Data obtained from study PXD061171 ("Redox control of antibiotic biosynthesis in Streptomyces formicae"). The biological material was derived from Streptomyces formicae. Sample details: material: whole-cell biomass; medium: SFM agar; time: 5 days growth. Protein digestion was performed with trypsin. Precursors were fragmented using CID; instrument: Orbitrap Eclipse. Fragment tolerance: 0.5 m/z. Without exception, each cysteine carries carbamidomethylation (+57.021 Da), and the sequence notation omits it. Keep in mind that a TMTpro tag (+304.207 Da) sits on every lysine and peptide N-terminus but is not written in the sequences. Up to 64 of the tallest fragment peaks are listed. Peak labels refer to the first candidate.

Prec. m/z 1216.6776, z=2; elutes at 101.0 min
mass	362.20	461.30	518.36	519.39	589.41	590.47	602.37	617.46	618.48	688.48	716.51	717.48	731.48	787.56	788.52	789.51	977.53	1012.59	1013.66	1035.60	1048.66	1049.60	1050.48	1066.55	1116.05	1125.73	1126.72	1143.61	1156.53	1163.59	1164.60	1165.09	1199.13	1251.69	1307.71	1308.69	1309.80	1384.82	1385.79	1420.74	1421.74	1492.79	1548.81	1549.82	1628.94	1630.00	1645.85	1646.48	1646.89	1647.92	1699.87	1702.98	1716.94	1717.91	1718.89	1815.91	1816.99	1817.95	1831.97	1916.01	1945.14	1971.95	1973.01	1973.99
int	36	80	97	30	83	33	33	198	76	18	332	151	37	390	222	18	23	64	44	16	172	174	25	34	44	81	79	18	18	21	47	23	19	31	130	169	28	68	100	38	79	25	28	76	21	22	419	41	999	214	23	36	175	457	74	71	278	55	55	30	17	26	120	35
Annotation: 602.37 is y6, 731.48 is y7, 977.53 is y9, 1048.66 is y10, 1163.59 is y11, 1307.71 is y13, 1420.74 is y14, 1548.81 is y16, 1645.85 is y17, 1716.94 is y18, 1815.91 is y19, 1971.95 is y21, 362.20 is b1, 461.30 is b2, 518.36 is b3, 617.46 is b4, 716.51 is b5, 787.56 is b6, 1012.59 is b9, 1125.73 is b10, 1384.82 is b13, 1628.94 is y17-NH3, 1699.87 is y18-NH3, 1164.60 is b11-H2O, 1251.69 is b12-H2O, 589.41 is a4, 688.48 is a5, 519.39 is b3 iso1, 618.48 is b4 iso1, 717.48 is b5 iso1, 788.52 is b6 iso1, 1013.66 is b9 iso1, 1630.00 is y17-NH3 iso1
Possible sequences:
- GVGVVAPGAIGSDAFVELLGSGR, probability 99%
Modified residues: only the fixed ones | Formula: C102[13C]7H179N27[15N]2O33 | Calculated monoisotopic mass: 2431.3396 Da | Error: +0.4 ppm | Organism: Streptomyces formicae